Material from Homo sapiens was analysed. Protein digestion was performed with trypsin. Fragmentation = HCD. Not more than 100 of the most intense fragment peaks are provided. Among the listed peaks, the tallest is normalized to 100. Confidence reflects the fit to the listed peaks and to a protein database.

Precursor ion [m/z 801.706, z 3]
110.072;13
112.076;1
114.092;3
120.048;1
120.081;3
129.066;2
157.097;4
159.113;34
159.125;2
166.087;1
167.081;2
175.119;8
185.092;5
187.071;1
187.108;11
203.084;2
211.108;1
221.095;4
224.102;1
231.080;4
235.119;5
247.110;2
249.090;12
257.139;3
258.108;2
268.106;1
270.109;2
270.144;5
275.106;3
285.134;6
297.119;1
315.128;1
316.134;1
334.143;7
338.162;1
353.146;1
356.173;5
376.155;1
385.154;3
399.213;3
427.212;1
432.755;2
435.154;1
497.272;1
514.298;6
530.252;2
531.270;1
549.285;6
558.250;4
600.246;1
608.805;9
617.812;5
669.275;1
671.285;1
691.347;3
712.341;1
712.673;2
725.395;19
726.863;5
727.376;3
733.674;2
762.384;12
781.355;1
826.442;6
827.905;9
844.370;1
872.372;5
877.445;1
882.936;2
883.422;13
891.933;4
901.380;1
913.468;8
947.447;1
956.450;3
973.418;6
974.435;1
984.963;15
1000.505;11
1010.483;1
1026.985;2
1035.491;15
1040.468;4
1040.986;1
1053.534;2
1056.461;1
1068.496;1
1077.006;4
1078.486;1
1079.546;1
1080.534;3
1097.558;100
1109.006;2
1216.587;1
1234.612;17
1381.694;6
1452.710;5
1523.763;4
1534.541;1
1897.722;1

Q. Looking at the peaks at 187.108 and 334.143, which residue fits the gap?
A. The spacing comes out at 147.035. That corresponds to methionine (M) with oxidation, residue mass 147.035.

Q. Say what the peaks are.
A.
ion	m/z
y1	175.119
y4	514.298
y6	725.395
y7	826.442
y8	913.468
y9	1000.505
y10	1097.558
y10^2	549.285
y11	1234.612
y11^2	617.812
y12	1381.694
y12^2	691.347
y13	1452.710
y13^2	726.863
y14	1523.763
y14^2	762.384
y15^2	827.905
y16^2	891.933
y17^2	956.450
y18^2	984.963
y19^2	1035.491
y20^2	1109.006
b2	187.108
b3	334.143
y4-NH3	497.272
y10-H2O	1079.546
y10-NH3	1080.534
y11-H2O^2	608.805
y16-NH3^2	883.422
y17-H2O^2	947.447
y19-NH3^2	1026.985
y20-CH4SO^2	1077.006
b3-CH4SO	270.144
b3-H2O	316.134
a2	159.113
int PS-CO	157.097
int PS-H2O	167.081
int PS	185.092
int GE	187.071
int MA	203.084
int M[+15.9949]T-CO	221.095
int M[+15.9949]T-H2O	231.080
int HP	235.119
int VM[+15.9949]	247.110
int M[+15.9949]T	249.090
int FH-CO	257.139
int EQ	258.108
int FH	285.134
int GEQ-H2O	297.119
int GEQ	315.128
int AFH	356.173
int AAFH	427.212
int M[+15.9949]TGE	435.154
immonium H	110.072
immonium F	120.081

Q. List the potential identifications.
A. SVM[+15.9949]TGEQMAAFHPSSTPNPLER
Estimated probability: 99%
Other possibilities: -

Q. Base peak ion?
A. The peak at m/z 1097.558 is assigned to y10, which represents the last 10 residues (PSSTPNPLER), charge 1+.

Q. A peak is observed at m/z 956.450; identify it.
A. Peak at m/z 956.450, assigned y17^2: the last 17 residues (EQMAAFHPSSTPNPLER), charge 2+.

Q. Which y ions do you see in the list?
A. y1, y4, y6, y7, y8, y9, y10, y11, y12, y13, y14, y15, y16, y17, y18, y19 and y20.